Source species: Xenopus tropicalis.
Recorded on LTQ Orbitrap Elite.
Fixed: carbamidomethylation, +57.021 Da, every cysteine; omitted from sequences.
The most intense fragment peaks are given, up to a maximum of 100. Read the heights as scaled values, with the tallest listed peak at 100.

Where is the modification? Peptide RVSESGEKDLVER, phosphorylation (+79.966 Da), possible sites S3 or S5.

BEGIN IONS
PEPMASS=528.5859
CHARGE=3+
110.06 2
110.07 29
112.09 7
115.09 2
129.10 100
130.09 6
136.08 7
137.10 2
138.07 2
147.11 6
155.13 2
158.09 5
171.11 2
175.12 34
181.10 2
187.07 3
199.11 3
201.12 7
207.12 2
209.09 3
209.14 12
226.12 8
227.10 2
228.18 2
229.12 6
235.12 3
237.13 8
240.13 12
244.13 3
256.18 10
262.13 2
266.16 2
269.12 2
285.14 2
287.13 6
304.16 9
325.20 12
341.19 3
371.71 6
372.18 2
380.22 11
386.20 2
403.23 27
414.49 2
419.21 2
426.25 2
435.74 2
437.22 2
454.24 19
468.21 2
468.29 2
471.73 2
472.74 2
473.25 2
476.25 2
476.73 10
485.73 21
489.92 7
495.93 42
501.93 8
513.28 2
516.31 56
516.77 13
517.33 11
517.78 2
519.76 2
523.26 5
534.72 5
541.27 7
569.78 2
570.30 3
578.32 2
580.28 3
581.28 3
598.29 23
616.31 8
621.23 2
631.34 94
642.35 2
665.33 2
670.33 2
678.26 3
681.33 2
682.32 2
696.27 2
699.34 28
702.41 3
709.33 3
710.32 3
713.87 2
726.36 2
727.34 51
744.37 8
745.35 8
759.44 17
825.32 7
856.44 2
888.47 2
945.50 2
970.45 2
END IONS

Assigned site S3: RVS(+79.97)ESGEKDLVER. A fit to y9^2 at 516.77 and y10^2 at 581.28 is obtained with S3 and not with S5.

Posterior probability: 0.99
Peak annotations:
  631.34 y5
  516.31 y4
  727.34 b7-H3PO4
  495.93 p-H3PO4^3
  175.12 y1
  403.23 y3
  598.29 b6-H3PO4
  485.73 b9-H3PO4^2
  454.24 b4-H3PO4
  759.44 y6
  516.77 y9^2
  325.20 b3-H3PO4
  380.22 y6^2
  256.18 b2
  304.16 y2
  541.27 b5-H3PO4
  201.12 int. DL-CO
  825.32 b7
  112.09 imm. R-NH3
  287.13 y2-NH3
  229.12 int. DL
  371.71 y6-NH3^2
  158.09 y1-NH3
  534.72 b9^2
  581.28 y10^2
  244.13 int. KD
  187.07 int. GE
  678.26 b6-H2O
  945.50 y8
  228.18 a2
  621.23 b5-H2O
  435.74 y7-H2O^2
  888.47 y7
  696.27 b6
  665.33 y12-H3PO4^2
  473.25 y8^2
  970.45 b9-H3PO4
  386.20 y3-NH3